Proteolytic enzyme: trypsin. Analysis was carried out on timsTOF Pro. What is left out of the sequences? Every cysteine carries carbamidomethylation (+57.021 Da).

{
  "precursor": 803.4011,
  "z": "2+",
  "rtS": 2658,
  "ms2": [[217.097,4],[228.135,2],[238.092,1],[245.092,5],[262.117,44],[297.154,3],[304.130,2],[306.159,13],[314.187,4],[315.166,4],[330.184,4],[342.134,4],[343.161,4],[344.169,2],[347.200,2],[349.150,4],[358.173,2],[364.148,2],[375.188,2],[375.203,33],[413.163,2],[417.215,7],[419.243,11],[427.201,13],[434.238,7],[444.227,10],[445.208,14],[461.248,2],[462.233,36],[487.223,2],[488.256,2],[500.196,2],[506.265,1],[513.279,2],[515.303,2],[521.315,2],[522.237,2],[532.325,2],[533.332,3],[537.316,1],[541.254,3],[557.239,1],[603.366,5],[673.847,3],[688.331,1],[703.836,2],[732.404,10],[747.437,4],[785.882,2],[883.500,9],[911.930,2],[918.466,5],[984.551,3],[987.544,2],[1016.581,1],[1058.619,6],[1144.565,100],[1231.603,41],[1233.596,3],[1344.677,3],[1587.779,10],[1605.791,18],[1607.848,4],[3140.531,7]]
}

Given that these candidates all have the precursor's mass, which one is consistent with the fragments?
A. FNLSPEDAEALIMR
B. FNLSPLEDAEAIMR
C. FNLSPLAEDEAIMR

The answer is FNLSPEDAEALIMR, option A. For the b and y ions, the match counts are 13 for A, 8 for B and 8 for C.

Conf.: 99%
Marked peaks:
internal NL: 228.135
b2-NH3: 245.092
b2: 262.117
internal NLS-H2O: 297.154
y2: 306.159
internal NLS: 315.166
b3-NH3: 358.173
b3: 375.203
internal PEDA: 413.163
y3: 419.243
a4: 434.238
b4-H2O: 444.227
b4-NH3: 445.208
b4: 462.233
y4-NH3: 515.303
y4: 532.325
y5: 603.366
b6: 688.331
y6: 732.404
y8: 918.466
y10: 1144.565
y11: 1231.603
y12: 1344.677
p: 1605.791